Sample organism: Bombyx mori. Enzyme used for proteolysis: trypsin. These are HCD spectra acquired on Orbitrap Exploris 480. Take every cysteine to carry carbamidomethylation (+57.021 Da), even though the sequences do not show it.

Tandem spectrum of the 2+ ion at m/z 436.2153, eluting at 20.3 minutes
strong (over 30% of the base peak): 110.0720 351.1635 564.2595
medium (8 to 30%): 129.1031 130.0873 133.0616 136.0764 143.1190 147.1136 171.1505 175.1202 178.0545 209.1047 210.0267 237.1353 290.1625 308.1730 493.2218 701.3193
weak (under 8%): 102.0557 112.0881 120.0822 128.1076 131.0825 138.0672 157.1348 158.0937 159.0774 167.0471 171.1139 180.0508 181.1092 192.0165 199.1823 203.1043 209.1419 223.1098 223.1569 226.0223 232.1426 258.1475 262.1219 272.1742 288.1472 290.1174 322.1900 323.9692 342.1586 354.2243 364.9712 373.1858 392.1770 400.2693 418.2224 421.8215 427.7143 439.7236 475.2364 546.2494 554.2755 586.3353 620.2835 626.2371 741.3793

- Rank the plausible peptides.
  AVHATCGR
Assignment confidence: 99%

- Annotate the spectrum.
  imm H 110.0720 | y5 564.2595 | y6^2+ 351.1635 | y1 175.1202 | y4 493.2218 | a2 143.1190 | y6 701.3193 | int HA 209.1047 | b3 308.1730 | int VH 237.1353 | b3-H2O 290.1625 | int HA-CO 181.1092 | y6-H2O^2+ 342.1586 | int VH-CO 209.1419 | y1-NH3 158.0937 | imm R-NH3 112.0881 | y5-H2O 546.2494 | y3 392.1770 | y2 232.1426 | b2 171.1139

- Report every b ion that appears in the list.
  b2 and b3.

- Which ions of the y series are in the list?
  y1, y2, y3, y4, y5 and y6.

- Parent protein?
  Gem-associated protein 5 (A0A8R2DLY2), residues 510 to 517.

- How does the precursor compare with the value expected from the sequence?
  The expected m/z is 436.2138, making the error +3.5 ppm.